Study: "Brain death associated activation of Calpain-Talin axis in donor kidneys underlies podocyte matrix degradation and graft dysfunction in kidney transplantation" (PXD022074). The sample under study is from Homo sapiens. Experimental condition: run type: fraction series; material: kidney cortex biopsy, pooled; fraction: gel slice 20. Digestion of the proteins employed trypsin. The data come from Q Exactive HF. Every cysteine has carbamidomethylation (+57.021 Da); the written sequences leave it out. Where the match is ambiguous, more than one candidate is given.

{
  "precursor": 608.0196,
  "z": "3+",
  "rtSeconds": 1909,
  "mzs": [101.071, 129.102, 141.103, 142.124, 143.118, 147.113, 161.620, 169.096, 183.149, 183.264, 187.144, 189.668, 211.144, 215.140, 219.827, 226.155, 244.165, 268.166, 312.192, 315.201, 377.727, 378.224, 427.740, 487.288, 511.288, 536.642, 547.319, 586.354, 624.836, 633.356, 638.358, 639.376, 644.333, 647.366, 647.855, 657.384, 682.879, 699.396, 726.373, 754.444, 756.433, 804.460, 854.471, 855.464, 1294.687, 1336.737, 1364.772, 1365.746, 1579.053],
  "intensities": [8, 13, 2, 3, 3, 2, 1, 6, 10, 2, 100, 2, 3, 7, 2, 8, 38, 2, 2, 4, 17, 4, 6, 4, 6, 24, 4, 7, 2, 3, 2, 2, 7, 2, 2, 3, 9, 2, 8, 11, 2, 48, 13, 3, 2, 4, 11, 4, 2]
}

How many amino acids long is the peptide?
17 residues.

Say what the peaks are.
147.113 y1
244.165 y2
315.201 y3
487.288 y5
586.354 y6
657.384 y7
754.444 y8
377.727 y8++
699.396 y13++
804.460 y15++
536.642 y15+++
215.140 b2
312.192 b3
129.102 y1-H2O
226.155 y2-H2O
639.376 y7-H2O
187.144 a2
141.103 internal PA-CO
169.096 internal PA
183.149 internal IP-CO
211.144 internal IP
268.166 internal PAV
511.288 internal PAVTAA
726.373 internal PITREE

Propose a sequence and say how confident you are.
TIPITREEKPAVTAAPK (99%)